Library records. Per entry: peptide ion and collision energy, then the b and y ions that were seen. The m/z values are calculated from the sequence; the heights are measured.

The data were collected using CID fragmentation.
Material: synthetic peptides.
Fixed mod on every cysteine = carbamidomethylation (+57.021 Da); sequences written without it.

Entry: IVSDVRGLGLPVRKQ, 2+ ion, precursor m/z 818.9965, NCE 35
275.171 (int. 1) [y2]
300.192 (int. 1) [b3]
364.208 (int. 1) [b7 2+]
399.253 (int. 1) [y7 2+]
415.219 (int. 1) [b4]
431.272 (int. 1) [y3]
449.261 (int. 1) [b9 2+]
484.306 (int. 1) [y9 2+]
514.287 (int. 1) [b5]
530.341 (int. 2) [y4]
554.330 (int. 1) [b11 2+]
562.357 (int. 1) [y10 2+]
611.891 (int. 76) [y11 2+]
627.394 (int. 4) [y5]
669.404 (int. 1) [y12 2+]
670.388 (int. 4) [b6]
681.914 (int. 11) [b13 2+]
712.920 (int. 2) [y13 2+]
727.410 (int. 2) [b7]
740.478 (int. 2) [y6]
745.962 (int. 100) [b14 2+]
762.454 (int. 2) [y14 2+]
797.499 (int. 5) [y7]
840.494 (int. 1) [b8]
897.515 (int. 1) [b9]
910.583 (int. 1) [y8]
967.605 (int. 8) [y9]
1010.599 (int. 6) [b10]
1107.652 (int. 1) [b11]
1123.706 (int. 1) [y10]
1206.720 (int. 2) [b12]
1222.774 (int. 1) [y11]
1337.801 (int. 1) [y12]
1362.822 (int. 1) [b13]
1424.833 (int. 1) [y13]
1490.917 (int. 1) [b14]

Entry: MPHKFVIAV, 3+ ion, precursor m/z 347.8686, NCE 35
118.086 (int. 6) [y1]
189.123 (int. 3) [y2]
229.101 (int. 2) [b2]
302.207 (int. 2) [y3]
321.165 (int. 1) [b5 2+]
338.723 (int. 9) [y6 2+]
366.159 (int. 1) [b3]
370.699 (int. 1) [b6 2+]
401.276 (int. 1) [y4]
407.253 (int. 1) [y7 2+]
427.241 (int. 10) [b7 2+]
455.779 (int. 9) [y8 2+]
462.760 (int. 100) [b8 2+]
494.254 (int. 1) [b4]
548.344 (int. 1) [y5]
740.391 (int. 1) [b6]
813.498 (int. 1) [y7]

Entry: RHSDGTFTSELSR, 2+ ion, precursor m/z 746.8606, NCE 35
262.151 (int. 1) [y2]
294.167 (int. 2) [b2]
327.651 (int. 1) [b6 2+]
375.235 (int. 8) [y3]
381.199 (int. 2) [b3]
401.186 (int. 1) [b7 2+]
420.217 (int. 1) [y7 2+]
451.709 (int. 1) [b8 2+]
496.226 (int. 79) [b4]
499.251 (int. 2) [y9 2+]
504.278 (int. 4) [y4]
553.248 (int. 3) [b5]
559.747 (int. 3) [b10 2+]
591.310 (int. 3) [y5]
600.281 (int. 6) [y11 2+]
616.289 (int. 3) [b11 2+]
654.295 (int. 4) [b6]
659.805 (int. 5) [b12 2+]
668.810 (int. 5) [y12 2+]
801.364 (int. 2) [b7]
839.426 (int. 2) [y7]
902.411 (int. 3) [b8]
940.473 (int. 2) [y8]
989.444 (int. 1) [b9]
997.495 (int. 100) [y9]
1112.522 (int. 3) [y10]
1118.486 (int. 12) [b10]
1199.554 (int. 8) [y11]
1231.570 (int. 3) [b11]
1318.602 (int. 6) [b12]
1336.613 (int. 11) [y12]

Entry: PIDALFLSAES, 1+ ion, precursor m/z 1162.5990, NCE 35
326.171 (int. 2) [b3]
393.162 (int. 1) [y4]
397.208 (int. 4) [b4]
506.246 (int. 1) [y5]
510.292 (int. 7) [b5]
653.314 (int. 5) [y6]
657.361 (int. 26) [b6]
766.398 (int. 2) [y7]
770.445 (int. 34) [b7]
837.435 (int. 1) [y8]
857.477 (int. 26) [b8]
928.514 (int. 23) [b9]
952.462 (int. 1) [y9]
1057.556 (int. 100) [b10]
1065.546 (int. 1) [y10]

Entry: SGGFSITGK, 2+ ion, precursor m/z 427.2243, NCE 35
145.061 (int. 17) [b2]
147.113 (int. 2) [y1]
202.082 (int. 13) [b3]
204.134 (int. 16) [y2]
253.153 (int. 1) [y5 2+]
305.182 (int. 30) [y3]
326.687 (int. 3) [y6 2+]
349.151 (int. 32) [b4]
355.198 (int. 10) [y7 2+]
383.708 (int. 5) [y8 2+]
418.266 (int. 64) [y4]
436.183 (int. 4) [b5]
505.298 (int. 100) [y5]
549.267 (int. 5) [b6]
650.314 (int. 8) [b7]
652.366 (int. 27) [y6]
707.336 (int. 2) [b8]
709.388 (int. 83) [y7]
766.409 (int. 13) [y8]

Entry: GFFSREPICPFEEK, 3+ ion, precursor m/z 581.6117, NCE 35
203.103 (int. 1) [y3 2+]
205.097 (int. 5) [b2]
276.155 (int. 1) [y2]
298.153 (int. 1) [b5 2+]
325.163 (int. 2) [y5 2+]
352.166 (int. 4) [b3]
362.674 (int. 1) [b6 2+]
405.179 (int. 9) [y6 2+]
405.198 (int. 9) [y3]
411.201 (int. 1) [b7 2+]
439.198 (int. 1) [b4]
461.721 (int. 1) [y7 2+]
467.743 (int. 17) [b8 2+]
510.247 (int. 4) [y8 2+]
547.758 (int. 15) [b9 2+]
552.266 (int. 1) [y4]
574.768 (int. 3) [y9 2+]
595.299 (int. 2) [b5]
596.284 (int. 1) [b10 2+]
649.319 (int. 14) [y5]
652.819 (int. 3) [y10 2+]
696.335 (int. 25) [y11 2+]
724.341 (int. 3) [b6]
734.340 (int. 3) [b12 2+]
769.869 (int. 100) [y12 2+]
798.861 (int. 4) [b13 2+]
809.350 (int. 13) [y6]
821.394 (int. 1) [b7]
843.403 (int. 1) [y13 2+]
922.434 (int. 1) [y7]
934.478 (int. 4) [b8]
1019.487 (int. 1) [y8]
1094.509 (int. 1) [b9]

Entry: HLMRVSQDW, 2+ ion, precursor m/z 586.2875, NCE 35
205.097 (int. 2) [y1]
251.150 (int. 25) [b2]
319.184 (int. 1) [b5 2+]
320.124 (int. 5) [y2]
362.700 (int. 2) [b6 2+]
382.191 (int. 2) [b3]
426.729 (int. 13) [b7 2+]
448.183 (int. 5) [y3]
461.216 (int. 1) [y7 2+]
484.243 (int. 100) [b8 2+]
517.758 (int. 3) [y8 2+]
535.215 (int. 3) [y4]
538.292 (int. 7) [b4]
634.283 (int. 2) [y5]
637.360 (int. 7) [b5]
724.392 (int. 4) [b6]
790.384 (int. 9) [y6]
852.451 (int. 9) [b7]
921.425 (int. 57) [y7]
967.478 (int. 8) [b8]
1034.509 (int. 19) [y8]

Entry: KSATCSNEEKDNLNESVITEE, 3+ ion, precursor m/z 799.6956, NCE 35
277.103 (int. 4) [y2]
287.171 (int. 1) [b3]
318.145 (int. 1) [b6 2+]
378.151 (int. 13) [y3]
491.235 (int. 7) [y4]
504.209 (int. 1) [b9 2+]
548.250 (int. 1) [b5]
568.256 (int. 2) [b10 2+]
590.303 (int. 3) [y5]
625.770 (int. 3) [b11 2+]
635.282 (int. 2) [b6]
677.335 (int. 7) [y6]
682.791 (int. 3) [b12 2+]
695.838 (int. 4) [y12 2+]
739.333 (int. 18) [b13 2+]
749.325 (int. 1) [b7]
806.378 (int. 1) [y7]
860.876 (int. 7) [b15 2+]
878.367 (int. 1) [b8]
904.392 (int. 8) [b16 2+]
920.421 (int. 8) [y8]
925.419 (int. 1) [y16 2+]
953.926 (int. 52) [b17 2+]
1005.434 (int. 10) [y17 2+]
1007.410 (int. 3) [b9]
1010.468 (int. 100) [b18 2+]
1055.958 (int. 1) [y18 2+]
1060.992 (int. 41) [b19 2+]
1091.476 (int. 1) [y19 2+]
1125.513 (int. 39) [b20 2+]
1134.992 (int. 2) [y20 2+]
1135.505 (int. 5) [b10]
1147.548 (int. 1) [y10]
1262.575 (int. 1) [y11]
1364.575 (int. 1) [b12]
1762.798 (int. 1) [y15]

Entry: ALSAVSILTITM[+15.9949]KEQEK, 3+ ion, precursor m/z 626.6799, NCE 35
185.128 (int. 9) [b2]
267.132 (int. 1) [y4 2+]
272.160 (int. 3) [b3]
276.155 (int. 1) [y2]
331.179 (int. 1) [y5 2+]
343.198 (int. 2) [b4]
404.214 (int. 2) [y3]
404.697 (int. 2) [y6 2+]
442.266 (int. 6) [b5]
455.221 (int. 6) [y7 2+]
511.763 (int. 6) [y8 2+]
529.298 (int. 4) [b6]
533.257 (int. 2) [y4]
562.287 (int. 11) [y9 2+]
618.829 (int. 11) [y10 2+]
642.382 (int. 2) [b7]
661.352 (int. 2) [y5]
673.392 (int. 1) [b13 2+]
675.371 (int. 16) [y11 2+]
718.887 (int. 100) [y12 2+]
737.913 (int. 3) [b14 2+]
755.466 (int. 7) [b8]
768.421 (int. 77) [y13 2+]
801.942 (int. 4) [b15 2+]
803.940 (int. 42) [y14 2+]
808.387 (int. 6) [y6]
856.514 (int. 1) [b9]
866.464 (int. 3) [b16 2+]
903.998 (int. 3) [y16 2+]
909.435 (int. 4) [y7]
969.598 (int. 2) [b10]
1022.519 (int. 1) [y8]
1070.646 (int. 1) [b11]
1123.566 (int. 1) [y9]
1236.650 (int. 1) [y10]

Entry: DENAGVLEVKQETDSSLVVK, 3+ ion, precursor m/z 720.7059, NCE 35
245.077 (int. 11) [b2]
246.181 (int. 4) [y2]
273.186 (int. 1) [y5 2+]
345.250 (int. 6) [y3]
359.120 (int. 11) [b3]
374.216 (int. 6) [y7 2+]
424.740 (int. 6) [y8 2+]
430.157 (int. 16) [b4]
458.334 (int. 6) [y4]
487.178 (int. 6) [b5]
489.261 (int. 10) [y9 2+]
528.272 (int. 10) [b10 2+]
545.366 (int. 4) [y5]
553.290 (int. 10) [y10 2+]
586.247 (int. 27) [b6]
592.301 (int. 16) [b11 2+]
617.338 (int. 36) [y11 2+]
632.398 (int. 21) [y6]
656.823 (int. 31) [b12 2+]
699.331 (int. 30) [b7]
707.346 (int. 23) [b13 2+]
731.393 (int. 11) [y13 2+]
747.425 (int. 14) [y7]
764.860 (int. 7) [b14 2+]
787.935 (int. 88) [y14 2+]
808.376 (int. 3) [b15 2+]
828.373 (int. 13) [b8]
837.470 (int. 11) [y15 2+]
848.472 (int. 21) [y8]
865.980 (int. 100) [y16 2+]
901.499 (int. 29) [y17 2+]
908.434 (int. 4) [b17 2+]
927.442 (int. 8) [b9]
957.968 (int. 8) [b18 2+]
977.515 (int. 9) [y9]
1055.537 (int. 8) [b10]
1105.573 (int. 7) [y10]
1183.595 (int. 2) [b11]
1233.668 (int. 1) [y11]
1312.638 (int. 3) [b12]

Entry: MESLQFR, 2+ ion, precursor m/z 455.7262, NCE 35
175.119 (int. 2) [y1]
261.090 (int. 42) [b2]
282.169 (int. 1) [y4 2+]
322.187 (int. 8) [y2]
325.685 (int. 1) [y5 2+]
348.122 (int. 4) [b3]
390.206 (int. 1) [y6 2+]
450.246 (int. 11) [y3]
461.206 (int. 1) [b4]
563.330 (int. 7) [y4]
589.265 (int. 4) [b5]
650.362 (int. 100) [y5]
736.333 (int. 2) [b6]
779.405 (int. 19) [y6]

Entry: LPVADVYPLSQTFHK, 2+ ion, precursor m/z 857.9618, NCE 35
284.172 (int. 2) [y2]
310.213 (int. 2) [b3]
381.250 (int. 4) [b4]
430.735 (int. 1) [y7 2+]
431.240 (int. 2) [y3]
479.261 (int. 2) [y8 2+]
496.277 (int. 11) [b5]
532.288 (int. 3) [y4]
560.793 (int. 2) [y9 2+]
595.345 (int. 17) [b6]
610.327 (int. 1) [y10 2+]
660.346 (int. 4) [y5]
667.841 (int. 2) [y11 2+]
703.359 (int. 9) [y12 2+]
747.378 (int. 8) [y6]
752.893 (int. 6) [y13 2+]
758.408 (int. 27) [b7]
784.909 (int. 15) [b14 2+]
801.420 (int. 27) [y14 2+]
860.462 (int. 1) [y7]
957.515 (int. 100) [y8]
968.545 (int. 4) [b9]
1055.577 (int. 1) [b10]
1120.579 (int. 65) [y9]
1183.636 (int. 2) [b11]
1219.647 (int. 15) [y10]
1284.683 (int. 1) [b12]
1334.674 (int. 16) [y11]
1405.711 (int. 12) [y12]
1431.752 (int. 3) [b13]
1504.779 (int. 4) [y13]
1568.811 (int. 3) [b14]
1601.832 (int. 1) [y14]

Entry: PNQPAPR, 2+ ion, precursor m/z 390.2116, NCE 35
175.119 (int. 15) [y1]
212.103 (int. 20) [b2]
220.634 (int. 6) [y4 2+]
272.172 (int. 68) [y2]
284.664 (int. 9) [y5 2+]
340.162 (int. 72) [b3]
341.685 (int. 47) [y6 2+]
343.209 (int. 16) [y3]
437.214 (int. 15) [b4]
440.262 (int. 100) [y4]
508.251 (int. 52) [b5]
568.320 (int. 42) [y5]
605.304 (int. 4) [b6]
682.363 (int. 7) [y6]